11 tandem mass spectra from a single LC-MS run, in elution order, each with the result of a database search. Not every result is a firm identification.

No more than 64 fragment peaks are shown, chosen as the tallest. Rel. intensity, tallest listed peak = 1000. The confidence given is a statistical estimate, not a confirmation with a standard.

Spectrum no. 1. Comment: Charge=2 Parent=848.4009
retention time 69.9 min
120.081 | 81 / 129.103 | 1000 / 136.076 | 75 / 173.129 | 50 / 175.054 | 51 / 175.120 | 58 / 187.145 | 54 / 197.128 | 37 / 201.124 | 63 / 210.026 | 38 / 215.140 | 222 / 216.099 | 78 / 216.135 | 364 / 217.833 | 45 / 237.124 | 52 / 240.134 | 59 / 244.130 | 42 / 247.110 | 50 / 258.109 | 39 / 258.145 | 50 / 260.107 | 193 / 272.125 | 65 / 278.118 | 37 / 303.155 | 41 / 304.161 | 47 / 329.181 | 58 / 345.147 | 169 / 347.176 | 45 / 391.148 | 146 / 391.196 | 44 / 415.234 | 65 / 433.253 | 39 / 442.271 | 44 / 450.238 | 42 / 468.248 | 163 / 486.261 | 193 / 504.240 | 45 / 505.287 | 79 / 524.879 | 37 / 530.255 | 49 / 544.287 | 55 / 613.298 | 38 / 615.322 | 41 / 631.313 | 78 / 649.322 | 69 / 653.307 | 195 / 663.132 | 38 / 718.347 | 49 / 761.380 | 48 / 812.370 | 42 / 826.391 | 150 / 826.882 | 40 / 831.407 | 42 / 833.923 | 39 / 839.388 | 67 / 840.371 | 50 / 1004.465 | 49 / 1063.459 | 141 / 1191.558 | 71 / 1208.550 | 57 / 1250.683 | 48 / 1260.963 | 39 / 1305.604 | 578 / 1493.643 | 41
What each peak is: 175.120 [y(1) +R]; 304.161 [y(2) +E]; 1063.459 [y(9)]; 718.347 [y(12)^2+ +MIK]; 260.107 [b(2) +MQ]; 391.148 [b(3) +M]; 504.240 [b(4) +I]; 1191.558 [b(10)]; 839.388 [prec-NH3^2+]
Candidate: MQMIKDSIDEAEER picked at isotope +1, 80%

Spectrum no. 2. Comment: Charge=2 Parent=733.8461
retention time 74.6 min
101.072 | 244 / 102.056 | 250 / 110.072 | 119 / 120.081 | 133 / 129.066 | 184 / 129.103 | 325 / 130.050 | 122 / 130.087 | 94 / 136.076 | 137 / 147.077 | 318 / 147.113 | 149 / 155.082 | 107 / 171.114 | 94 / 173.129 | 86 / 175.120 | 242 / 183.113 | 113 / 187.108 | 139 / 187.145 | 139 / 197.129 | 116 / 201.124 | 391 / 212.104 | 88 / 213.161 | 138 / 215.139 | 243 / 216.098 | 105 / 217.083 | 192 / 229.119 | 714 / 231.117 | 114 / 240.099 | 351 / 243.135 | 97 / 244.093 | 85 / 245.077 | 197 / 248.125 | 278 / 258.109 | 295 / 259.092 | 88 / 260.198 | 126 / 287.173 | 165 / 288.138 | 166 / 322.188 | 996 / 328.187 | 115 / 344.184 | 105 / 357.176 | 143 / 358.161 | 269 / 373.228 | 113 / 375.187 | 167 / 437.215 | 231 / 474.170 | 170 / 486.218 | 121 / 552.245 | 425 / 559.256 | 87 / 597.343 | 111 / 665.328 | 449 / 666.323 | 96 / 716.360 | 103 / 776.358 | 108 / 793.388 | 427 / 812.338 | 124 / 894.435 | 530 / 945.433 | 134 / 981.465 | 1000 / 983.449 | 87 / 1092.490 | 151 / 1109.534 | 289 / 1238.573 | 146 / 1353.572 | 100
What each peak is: 175.120 [y(1) +R]; 322.188 [y(2) +F]; 437.215 [y(3) +D]; 552.245 [y(4) +D]; 665.328 [y(5) +I]; 793.388 [y(6) +Q]; 894.435 [y(7) +T]; 981.465 [y(8) +S]; 1109.534 [y(9) +Q]; 1238.573 [y(10) +E]; 229.119 [b(2) +LD]; 358.161 [b(3) +E]; 486.218 [b(4) +Q]; 776.358 [y(6)-NH3]; 1092.490 [y(9)-NH3]; 201.124 [a(2)]; 216.098 [internal QS]; 217.083 [internal DE-CO]; 240.099 [internal EQ-H2O]; 245.077 [internal DE]; 258.109 [internal EQ]; 357.176 [internal QID]; 101.072 [immonium Q]; 102.056 [immonium E]; 120.081 [immonium F]
Candidate: LDEQSTQIDDFR, 99%

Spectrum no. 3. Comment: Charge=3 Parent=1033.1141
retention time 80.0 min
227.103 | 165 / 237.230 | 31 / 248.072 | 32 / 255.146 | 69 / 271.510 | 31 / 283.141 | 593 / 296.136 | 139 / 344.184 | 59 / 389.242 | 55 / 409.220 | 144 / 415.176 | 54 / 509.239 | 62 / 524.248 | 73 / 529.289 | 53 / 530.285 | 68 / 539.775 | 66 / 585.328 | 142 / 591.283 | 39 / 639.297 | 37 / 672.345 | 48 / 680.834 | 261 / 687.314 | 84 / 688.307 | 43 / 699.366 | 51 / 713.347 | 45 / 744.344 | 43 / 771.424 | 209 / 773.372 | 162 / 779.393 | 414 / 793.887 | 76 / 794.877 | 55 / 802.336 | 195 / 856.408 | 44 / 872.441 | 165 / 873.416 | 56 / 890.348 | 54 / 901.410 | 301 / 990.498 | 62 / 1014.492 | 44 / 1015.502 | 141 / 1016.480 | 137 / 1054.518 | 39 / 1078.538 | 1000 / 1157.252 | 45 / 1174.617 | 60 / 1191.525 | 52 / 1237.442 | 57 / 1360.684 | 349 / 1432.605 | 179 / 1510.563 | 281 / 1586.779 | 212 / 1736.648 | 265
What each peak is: 779.393 [y(7)]; 1078.538 [y(10) +PTT]; 539.775 [y(10)^2+]; 1360.684 [y(13) +PGQ]; 680.834 [y(13)^2+]; 1586.779 [y(15) +PE]; 793.887 [y(15)^2+]; 1237.442 [b(11)]; 1510.563 [b(13) +C[Carbamidomethyl]L]; 1736.648 [b(15) +PE]; 227.103 [internal PE]; 248.072 [internal SC[Carbamidomethyl]]; 283.141 [internal PGQ]; 509.239 [internal PEPGQ]
Candidate: GSC[Carbamidomethyl]SC[Carbamidomethyl]YGHAEQC[Carbamidomethyl]LPEPGQPTTPGMVYGR picked at isotope +1, 60%

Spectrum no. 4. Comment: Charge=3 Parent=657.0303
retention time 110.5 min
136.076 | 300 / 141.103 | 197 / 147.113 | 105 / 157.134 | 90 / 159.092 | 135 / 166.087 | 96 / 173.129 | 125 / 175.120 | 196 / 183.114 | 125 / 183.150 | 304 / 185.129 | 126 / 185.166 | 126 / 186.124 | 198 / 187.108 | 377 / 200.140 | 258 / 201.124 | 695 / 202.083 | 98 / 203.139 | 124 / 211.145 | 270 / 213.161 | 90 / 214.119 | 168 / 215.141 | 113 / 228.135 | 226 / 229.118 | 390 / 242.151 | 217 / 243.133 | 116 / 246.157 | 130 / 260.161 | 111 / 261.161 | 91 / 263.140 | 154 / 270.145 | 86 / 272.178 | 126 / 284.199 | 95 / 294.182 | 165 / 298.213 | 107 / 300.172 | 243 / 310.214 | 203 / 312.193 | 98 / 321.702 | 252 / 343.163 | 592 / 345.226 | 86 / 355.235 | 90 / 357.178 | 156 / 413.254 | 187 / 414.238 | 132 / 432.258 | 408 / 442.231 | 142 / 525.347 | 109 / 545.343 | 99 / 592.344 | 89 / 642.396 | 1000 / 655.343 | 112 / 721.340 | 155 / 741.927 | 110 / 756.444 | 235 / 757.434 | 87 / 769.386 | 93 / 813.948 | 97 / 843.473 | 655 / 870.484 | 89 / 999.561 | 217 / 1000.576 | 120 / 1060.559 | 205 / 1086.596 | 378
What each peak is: 175.120 [y(1) +R]; 246.157 [y(2) +A]; 345.226 [y(3) +V]; 432.258 [y(4) +S]; 545.343 [y(5) +I]; 642.396 [y(6) +P]; 321.702 [y(6)^2+]; 756.444 [y(7) +N]; 843.473 [y(8) +S]; 999.561 [y(10) +GV]; 1086.596 [y(11) +S]; 870.484 [y(19)^2+]; 229.118 [b(2) +DL]; 343.163 [b(3) +N]; 442.231 [b(4) +V]; 655.343 [b(7) +GGV]; 769.386 [b(9) +GG]; 201.124 [a(2)]; 414.238 [a(4)]; 183.150 [internal PI-CO]; 186.124 [internal NV-CO]; 187.108 [internal VS]; 200.140 [internal LN-CO]; 202.083 [internal SN]; 211.145 [internal PI]; 214.119 [internal NV]; 228.135 [internal LN]
Candidate: DLNVGGVGGISGVSNPISVAR picked at isotope +1, 99%

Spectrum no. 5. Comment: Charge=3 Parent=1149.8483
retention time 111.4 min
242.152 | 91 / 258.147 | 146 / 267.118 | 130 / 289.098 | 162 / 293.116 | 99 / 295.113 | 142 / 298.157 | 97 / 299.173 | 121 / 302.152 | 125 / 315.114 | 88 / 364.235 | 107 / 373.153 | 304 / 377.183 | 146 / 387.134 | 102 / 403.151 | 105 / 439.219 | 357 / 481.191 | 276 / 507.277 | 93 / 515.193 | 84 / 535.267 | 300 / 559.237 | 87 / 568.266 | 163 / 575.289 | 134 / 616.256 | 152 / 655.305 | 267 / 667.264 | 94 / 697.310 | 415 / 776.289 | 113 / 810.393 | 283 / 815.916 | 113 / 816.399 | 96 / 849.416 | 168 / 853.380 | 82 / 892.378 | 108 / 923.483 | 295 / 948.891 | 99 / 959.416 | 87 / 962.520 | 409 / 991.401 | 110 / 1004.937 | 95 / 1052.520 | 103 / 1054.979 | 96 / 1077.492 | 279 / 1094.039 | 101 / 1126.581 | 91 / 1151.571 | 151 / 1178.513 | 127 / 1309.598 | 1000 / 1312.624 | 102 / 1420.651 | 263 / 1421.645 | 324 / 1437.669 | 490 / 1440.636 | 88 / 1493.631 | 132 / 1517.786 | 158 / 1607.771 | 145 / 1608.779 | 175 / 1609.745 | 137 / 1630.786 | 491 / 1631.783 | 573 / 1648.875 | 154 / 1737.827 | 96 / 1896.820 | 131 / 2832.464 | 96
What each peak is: 439.219 [y(3) +YEK]; 568.266 [y(4) +E]; 697.310 [y(5) +E]; 810.393 [y(6) +I]; 923.483 [y(7) +L]; 1052.520 [y(8) +E]; 575.289 [y(9)^2+ +P]; 1309.598 [y(10) +C[Carbamidomethyl]]; 655.305 [y(10)^2+]; 1437.669 [y(11) +Q]; 1607.771 [y(13) +GL]; 535.267 [b(4)]; 1178.513 [b(10)]; 1493.631 [b(12) +WE]; 1004.937 [b(17)^2+]; 258.147 [y(2)-H2O]; 1420.651 [y(11)-NH3]; 298.157 [b(2)-NH3]; 507.277 [a(4)]; 242.152 [internal LQ]; 289.098 [internal QC[Carbamidomethyl]]; 293.116 [internal EY]; 299.173 [internal GLQ]; 387.134 [internal C[Carbamidomethyl]PE]; 403.151 [internal SEEG]; 515.193 [internal QC[Carbamidomethyl]PE]; 1421.645 [y(11)-NH3 isotope]; 1608.779 [y(13) isotope]
Candidate: WKGYPDSENTWESEEGLQC[Carbamidomethyl]PELIEEYEK picked at isotope +2, 90%

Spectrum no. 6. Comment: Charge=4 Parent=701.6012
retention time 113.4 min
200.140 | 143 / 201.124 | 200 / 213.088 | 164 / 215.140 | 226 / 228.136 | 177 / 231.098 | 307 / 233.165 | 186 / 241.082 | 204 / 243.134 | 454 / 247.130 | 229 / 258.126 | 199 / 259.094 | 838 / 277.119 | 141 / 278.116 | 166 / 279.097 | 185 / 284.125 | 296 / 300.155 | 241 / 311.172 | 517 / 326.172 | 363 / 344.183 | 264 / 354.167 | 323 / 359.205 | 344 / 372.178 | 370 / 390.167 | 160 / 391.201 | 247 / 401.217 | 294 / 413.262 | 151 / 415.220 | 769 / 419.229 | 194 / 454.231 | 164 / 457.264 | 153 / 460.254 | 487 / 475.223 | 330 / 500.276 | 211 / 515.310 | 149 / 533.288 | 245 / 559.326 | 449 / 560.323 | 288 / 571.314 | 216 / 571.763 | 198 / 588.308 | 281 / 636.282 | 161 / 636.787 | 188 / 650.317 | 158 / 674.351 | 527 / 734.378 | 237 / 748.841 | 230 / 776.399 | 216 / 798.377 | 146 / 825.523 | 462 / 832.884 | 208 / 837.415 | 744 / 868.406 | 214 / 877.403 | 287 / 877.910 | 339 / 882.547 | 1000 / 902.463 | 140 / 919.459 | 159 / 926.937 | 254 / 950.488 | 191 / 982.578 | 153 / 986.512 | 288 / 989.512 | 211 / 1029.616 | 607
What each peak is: 359.205 [y(3) +PSR]; 460.254 [y(4) +T]; 559.326 [y(5) +V]; 674.351 [y(6) +D]; 837.415 [y(7) +Y]; 950.488 [y(8) +I]; 748.841 [b(13)^2+]; 798.377 [b(14)^2+ +V]; 877.403 [b(16)^2+ +SA]; 926.937 [b(17)^2+ +V]; 832.884 [b(15)-H2O^2+]; 868.406 [b(16)-H2O^2+]; 326.172 [internal DPL]; 415.220 [internal LDVS]; 877.910 [b(16)^2+ isotope]
Candidate: FDDGDKIQHDPLDVSAVIYDVTPSR picked at isotope +1, 90%

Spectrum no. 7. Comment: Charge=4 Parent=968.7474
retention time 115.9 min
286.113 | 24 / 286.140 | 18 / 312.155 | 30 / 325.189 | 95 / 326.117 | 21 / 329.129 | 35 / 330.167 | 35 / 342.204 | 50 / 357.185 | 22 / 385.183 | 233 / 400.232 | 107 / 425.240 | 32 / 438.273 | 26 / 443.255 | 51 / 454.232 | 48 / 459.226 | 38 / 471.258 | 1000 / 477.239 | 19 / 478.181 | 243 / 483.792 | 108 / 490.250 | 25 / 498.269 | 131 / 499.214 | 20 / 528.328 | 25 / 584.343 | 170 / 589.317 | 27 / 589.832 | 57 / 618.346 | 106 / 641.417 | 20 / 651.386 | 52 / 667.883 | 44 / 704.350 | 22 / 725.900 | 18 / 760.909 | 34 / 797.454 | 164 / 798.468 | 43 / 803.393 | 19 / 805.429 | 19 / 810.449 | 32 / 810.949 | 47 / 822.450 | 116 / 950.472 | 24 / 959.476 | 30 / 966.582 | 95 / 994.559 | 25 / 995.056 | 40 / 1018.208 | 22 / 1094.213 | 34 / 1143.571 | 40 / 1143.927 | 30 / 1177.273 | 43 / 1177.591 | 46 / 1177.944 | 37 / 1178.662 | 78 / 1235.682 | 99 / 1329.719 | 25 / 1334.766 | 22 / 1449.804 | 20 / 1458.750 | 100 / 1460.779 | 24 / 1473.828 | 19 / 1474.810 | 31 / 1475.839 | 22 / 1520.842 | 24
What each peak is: 400.232 [y(4)]; 528.328 [y(5) +K]; 641.417 [y(6) +L]; 966.582 [y(9) +PEV]; 483.792 [y(9)^2+]; 1178.662 [y(11) +PD]; 589.832 [y(11)^2+]; 1235.682 [y(12) +G]; 618.346 [y(12)^2+]; 1334.766 [y(13) +V]; 667.883 [y(13)^2+]; 1449.804 [y(14) +D]; 1520.842 [y(15) +A]; 760.909 [y(15)^2+]; 810.449 [y(16)^2+ +V]; 994.559 [y(20)^2+]; 1094.213 [y(32)^3+]; 342.204 [b(3) +IDI]; 443.255 [b(4) +T]; 704.350 [b(6) +FN]; 425.240 [b(4)-H2O]; 286.140 [internal VAD]; 312.155 [internal DIT-H2O]; 330.167 [internal DIT]; 477.239 [internal DITF]; 810.949 [y(16)^2+ isotope]; 995.056 [y(20)^2+ isotope]
Candidate: IDITFNDGDNVQHAINDPTAVVADVGPDPEVLKPGAR picked at isotope +2, 80%

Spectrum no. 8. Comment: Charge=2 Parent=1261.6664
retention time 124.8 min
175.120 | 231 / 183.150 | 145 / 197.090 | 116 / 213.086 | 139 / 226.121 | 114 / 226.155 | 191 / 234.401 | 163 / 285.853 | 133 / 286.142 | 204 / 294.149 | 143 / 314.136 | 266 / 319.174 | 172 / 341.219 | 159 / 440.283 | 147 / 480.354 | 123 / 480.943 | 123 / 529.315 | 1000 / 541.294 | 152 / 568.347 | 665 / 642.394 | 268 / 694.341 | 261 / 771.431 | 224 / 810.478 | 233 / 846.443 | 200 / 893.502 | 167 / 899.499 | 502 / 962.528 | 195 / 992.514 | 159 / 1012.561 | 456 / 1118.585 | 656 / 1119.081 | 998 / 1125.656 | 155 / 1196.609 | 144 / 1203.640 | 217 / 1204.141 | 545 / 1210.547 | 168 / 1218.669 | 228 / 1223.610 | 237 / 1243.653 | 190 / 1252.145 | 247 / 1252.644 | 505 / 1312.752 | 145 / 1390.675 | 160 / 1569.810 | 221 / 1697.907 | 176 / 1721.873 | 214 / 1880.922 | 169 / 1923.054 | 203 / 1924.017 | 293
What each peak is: 175.120 [y(1) +R]; 319.174 [y(3) +GS]; 529.315 [y(5) +PI]; 642.394 [y(6) +L]; 771.431 [y(7) +E]; 899.499 [y(8) +Q]; 1012.561 [y(9) +I]; 1125.656 [y(10) +L]; 1569.810 [y(13) +EEW]; 1697.907 [y(14) +Q]; 1923.054 [y(16) +PK]; 1118.585 [y(19)^2+ +PDT]; 1203.640 [y(21)^2+ +GL]; 286.142 [b(3) +DGL]; 1210.547 [b(11)]; 1252.145 [prec-H2O^2+]; 1252.644 [prec-NH3^2+]; 213.086 [internal PD]; 226.155 [internal PK]; 314.136 [internal PDT]; 1119.081 [y(19)^2+ isotope]; 1204.141 [y(21)^2+ isotope]
Candidate: DGLPDTPKQEEWLIQELPIGSR picked at isotope +1, 99%

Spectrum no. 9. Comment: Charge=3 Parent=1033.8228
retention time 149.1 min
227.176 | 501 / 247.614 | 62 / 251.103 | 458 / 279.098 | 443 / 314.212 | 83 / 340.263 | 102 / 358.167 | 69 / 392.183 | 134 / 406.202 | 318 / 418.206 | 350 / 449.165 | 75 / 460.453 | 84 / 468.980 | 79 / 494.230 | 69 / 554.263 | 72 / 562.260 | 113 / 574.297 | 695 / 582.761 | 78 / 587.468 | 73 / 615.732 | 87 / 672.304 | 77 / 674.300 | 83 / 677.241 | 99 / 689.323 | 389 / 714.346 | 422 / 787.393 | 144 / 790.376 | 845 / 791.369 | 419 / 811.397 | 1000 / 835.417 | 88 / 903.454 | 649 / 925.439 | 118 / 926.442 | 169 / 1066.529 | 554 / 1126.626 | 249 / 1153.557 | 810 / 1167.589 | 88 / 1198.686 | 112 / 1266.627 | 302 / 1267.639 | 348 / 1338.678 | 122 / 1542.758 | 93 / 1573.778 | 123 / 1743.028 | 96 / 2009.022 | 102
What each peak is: 714.346 [y(6)]; 811.397 [y(7) +P]; 406.202 [y(7)^2+]; 925.439 [y(8) +N]; 1542.758 [y(13)]; 279.098 [b(2) +DY]; 392.183 [b(3) +I]; 251.103 [a(2)]; 677.241 [internal PEDGYD]; 926.442 [y(8) isotope]
Candidate: DYITSPEDGYDVSLLFDLENPPPESER picked at isotope +2, 60%

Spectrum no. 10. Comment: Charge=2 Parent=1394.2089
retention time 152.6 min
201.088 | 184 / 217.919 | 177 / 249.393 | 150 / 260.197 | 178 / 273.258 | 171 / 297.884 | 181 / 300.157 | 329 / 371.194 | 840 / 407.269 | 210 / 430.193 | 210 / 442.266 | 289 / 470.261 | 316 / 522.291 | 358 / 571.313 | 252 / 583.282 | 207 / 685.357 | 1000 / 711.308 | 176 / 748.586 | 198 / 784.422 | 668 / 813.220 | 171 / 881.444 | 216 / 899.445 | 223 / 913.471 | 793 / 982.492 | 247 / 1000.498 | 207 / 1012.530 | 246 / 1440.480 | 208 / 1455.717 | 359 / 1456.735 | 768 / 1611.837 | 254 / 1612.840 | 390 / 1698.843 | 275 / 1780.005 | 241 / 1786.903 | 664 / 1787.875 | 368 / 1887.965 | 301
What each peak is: 260.197 [y(2) +LK]; 407.269 [y(3) +F]; 522.291 [y(4) +D]; 685.357 [y(5) +Y]; 784.422 [y(6) +V]; 913.471 [y(7) +E]; 1012.530 [y(8) +V]; 1455.717 [y(12)]; 1611.837 [y(14) +GV]; 1698.843 [y(15) +S]; 300.157 [b(3) +GLE]; 371.194 [b(4) +A]; 470.261 [b(5) +V]; 571.313 [b(6) +T]; 899.445 [b(9) +EQA]; 1000.498 [b(10) +T]; 881.444 [b(9)-H2O]; 982.492 [b(10)-H2O]; 442.266 [a(5)]; 201.088 [internal EA]; 430.193 [internal TEQA]; 1612.840 [y(14) isotope]
Candidate: GLEAVTEQATSSGVSQDIVEVYDFLK picked at isotope +2, 99%

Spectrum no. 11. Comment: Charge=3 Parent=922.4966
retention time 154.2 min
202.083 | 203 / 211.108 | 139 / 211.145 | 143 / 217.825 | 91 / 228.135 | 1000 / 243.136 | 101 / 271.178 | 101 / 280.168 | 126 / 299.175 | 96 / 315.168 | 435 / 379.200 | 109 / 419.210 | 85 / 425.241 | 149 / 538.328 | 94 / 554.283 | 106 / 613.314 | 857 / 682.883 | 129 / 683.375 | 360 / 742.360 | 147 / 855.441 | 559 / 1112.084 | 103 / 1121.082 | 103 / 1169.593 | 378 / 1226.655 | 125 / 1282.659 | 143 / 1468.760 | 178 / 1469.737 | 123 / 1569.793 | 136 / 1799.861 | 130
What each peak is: 379.200 [y(3) +MTK]; 613.314 [y(5) +PH]; 742.360 [y(6) +E]; 855.441 [y(7) +I]; 1169.593 [y(10) +SNI]; 1282.659 [y(11) +L]; 1468.760 [y(13) +GE]; 1569.793 [y(14) +T]; 1799.861 [y(16) +TE]; 228.135 [b(2) +IN]; 315.168 [b(3) +S]; 419.210 [y(7)-H2O^2+]; 1112.084 [y(20)-NH3^2+]; 211.108 [b(2)-NH3]; 202.083 [internal NS]; 211.145 [internal PI]; 243.136 [internal EL]; 425.241 [internal PIVD]; 538.328 [internal PIVDL]
Candidate: INSPIVDLLTETGELSNIIEPHMTK picked at isotope +1, 90%

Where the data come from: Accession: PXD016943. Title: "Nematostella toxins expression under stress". Material from Nematostella vectensis was analysed. The digestion used trypsin. The spectra come from Q Exactive, and fragmentation was by HCD.